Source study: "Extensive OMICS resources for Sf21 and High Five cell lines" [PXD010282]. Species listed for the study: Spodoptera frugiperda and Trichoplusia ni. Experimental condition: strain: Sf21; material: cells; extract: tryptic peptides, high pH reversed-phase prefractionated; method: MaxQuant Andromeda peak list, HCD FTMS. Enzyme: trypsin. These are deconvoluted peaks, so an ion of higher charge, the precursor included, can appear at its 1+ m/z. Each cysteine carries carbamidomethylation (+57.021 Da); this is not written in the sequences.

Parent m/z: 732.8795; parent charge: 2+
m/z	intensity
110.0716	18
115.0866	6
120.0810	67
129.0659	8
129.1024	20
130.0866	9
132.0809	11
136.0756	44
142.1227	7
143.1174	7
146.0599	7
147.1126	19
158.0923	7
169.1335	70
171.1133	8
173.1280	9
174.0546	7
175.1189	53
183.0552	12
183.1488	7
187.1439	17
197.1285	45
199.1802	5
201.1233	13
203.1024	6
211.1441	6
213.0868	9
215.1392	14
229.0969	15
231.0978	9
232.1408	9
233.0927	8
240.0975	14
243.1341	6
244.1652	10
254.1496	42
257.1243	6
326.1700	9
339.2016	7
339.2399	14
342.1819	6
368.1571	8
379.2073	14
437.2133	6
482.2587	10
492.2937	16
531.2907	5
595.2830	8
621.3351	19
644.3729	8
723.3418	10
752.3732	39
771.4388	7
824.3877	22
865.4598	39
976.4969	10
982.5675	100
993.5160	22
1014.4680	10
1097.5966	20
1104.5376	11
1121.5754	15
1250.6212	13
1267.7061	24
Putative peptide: ITEQQLMEIFGR - 99%
Modified residues: none
Molecular formula: C64H105N17O20S
Precursor error: +0.1 ppm
Matched intensity: 37%
Bonds covered: 10 of 11
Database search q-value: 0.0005
Identified fragments: 120.08 = immonium F, 175.12 = y1+, 197.13 = b2-H2O+, 752.37 = y6+, 865.46 = y7+, 993.52 = y8+, 621.34 = y5+, 187.14 = a2+, 492.29 = y4+, 1121.58 = y9+, 379.21 = y3+, 215.14 = b2+, 1250.62 = y10+, 976.50 = y8-NH3+, 232.14 = y2+, 326.17 = b3-H2O+, 158.09 = y1-NH3+